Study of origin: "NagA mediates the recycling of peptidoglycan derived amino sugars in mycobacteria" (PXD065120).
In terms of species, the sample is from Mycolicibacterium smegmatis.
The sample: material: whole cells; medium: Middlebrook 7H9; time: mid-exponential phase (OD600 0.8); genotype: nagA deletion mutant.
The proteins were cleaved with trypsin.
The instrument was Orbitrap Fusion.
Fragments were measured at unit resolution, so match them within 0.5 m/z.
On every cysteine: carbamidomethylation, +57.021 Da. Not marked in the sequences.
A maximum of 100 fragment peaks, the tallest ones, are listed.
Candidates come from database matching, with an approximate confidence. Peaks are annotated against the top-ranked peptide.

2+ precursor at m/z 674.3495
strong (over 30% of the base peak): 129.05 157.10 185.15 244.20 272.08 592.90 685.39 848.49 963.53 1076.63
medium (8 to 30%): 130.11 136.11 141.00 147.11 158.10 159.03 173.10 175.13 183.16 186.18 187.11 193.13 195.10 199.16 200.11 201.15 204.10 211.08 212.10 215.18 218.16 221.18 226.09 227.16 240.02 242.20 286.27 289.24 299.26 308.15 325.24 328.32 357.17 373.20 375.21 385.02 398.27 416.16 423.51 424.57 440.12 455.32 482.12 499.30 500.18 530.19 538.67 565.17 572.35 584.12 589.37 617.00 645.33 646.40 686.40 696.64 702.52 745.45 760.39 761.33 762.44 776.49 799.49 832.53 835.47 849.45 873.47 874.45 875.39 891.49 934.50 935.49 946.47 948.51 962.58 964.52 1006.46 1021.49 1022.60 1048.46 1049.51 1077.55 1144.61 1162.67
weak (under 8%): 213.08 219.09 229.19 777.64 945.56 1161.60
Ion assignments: y1-H2O at 129.05 | immonium Y at 136.11 | y1 at 147.11 | b2 at 173.10 | y2 at 204.10 | a3 at 244.20 | b3 at 272.08 | y4 at 416.16 | b5 at 500.18 | y5 at 572.35 | y11 2+ at 617.00 | b6-H2O at 645.33 | y6 at 685.39 | b7 at 776.49 | y7 at 848.49 | y7 isotope at 849.45 | y8-H2O at 945.56 | y8-NH3 at 946.47 | y8 at 963.53 | y8 isotope at 964.52 | y9 at 1076.63 | y9 isotope at 1077.55 | b10 at 1144.61
ID: N[Deamidated]GVLDYLRPDGK, probability 99%
Mods: deamidation on N1
Precursor error: +1.1 ppm
Intensity explained: 36%
Source protein: S-adenosylmethionine synthase (metK, A0QWT3)
Neutral mass: 1346.684 Da